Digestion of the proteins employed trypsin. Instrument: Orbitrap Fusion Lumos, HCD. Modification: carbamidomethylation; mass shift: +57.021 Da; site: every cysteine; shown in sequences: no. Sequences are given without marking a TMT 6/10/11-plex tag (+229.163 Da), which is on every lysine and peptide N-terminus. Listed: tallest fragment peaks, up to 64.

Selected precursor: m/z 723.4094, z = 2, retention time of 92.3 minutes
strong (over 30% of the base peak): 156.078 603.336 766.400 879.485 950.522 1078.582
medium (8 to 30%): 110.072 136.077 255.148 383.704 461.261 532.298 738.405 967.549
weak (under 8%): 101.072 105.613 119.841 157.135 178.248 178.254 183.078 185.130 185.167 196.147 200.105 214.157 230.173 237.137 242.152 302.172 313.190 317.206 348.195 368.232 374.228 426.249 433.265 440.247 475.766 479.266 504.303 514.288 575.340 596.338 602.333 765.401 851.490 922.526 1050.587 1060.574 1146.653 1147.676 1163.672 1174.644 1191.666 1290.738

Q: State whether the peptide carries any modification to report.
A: No.

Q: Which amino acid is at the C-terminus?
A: It is histidine (H).

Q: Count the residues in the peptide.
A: The peptide has 12 residues.

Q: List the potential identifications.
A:
1) SGSAAYLAQLVH (confident)

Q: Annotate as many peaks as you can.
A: 101.072 immonium Q, 110.072 immonium H, 136.077 immonium Y, 156.078 y1, 157.135 int LA-CO, 185.130 int LA, 200.105 int AQ, 214.157 int QL-CO, 230.173 whole tag, 237.137 y2-H2O, 242.152 int QL, 255.148 y2, 313.190 int LAQ, 317.206 b1, 348.195 int AYL, 368.232 y3, 374.228 b2, 433.265 a3, 461.261 b3, 479.266 y4-NH3, 504.303 a4, 514.288 b4-H2O, 532.298 b4, 575.340 a5, 603.336 b5, 738.405 a6, 766.400 b6, 851.490 a7, 879.485 b7, 922.526 a8, 950.522 b8, 1050.587 a9, 1060.574 b9-H2O, 1078.582 b9, 1163.672 a10, 1174.644 b10-NH3, 1191.666 b10, 1290.738 b11

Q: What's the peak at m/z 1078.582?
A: mz=1078.582; ion=b9; description=the first 9 residues (SGSAAYLAQ), charge 1+

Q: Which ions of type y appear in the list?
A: y1, y2 and y3.

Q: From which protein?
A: Mg chelatase, subunit ChlI (Dhaf_3733, B8FRI9), residues 154 to 165.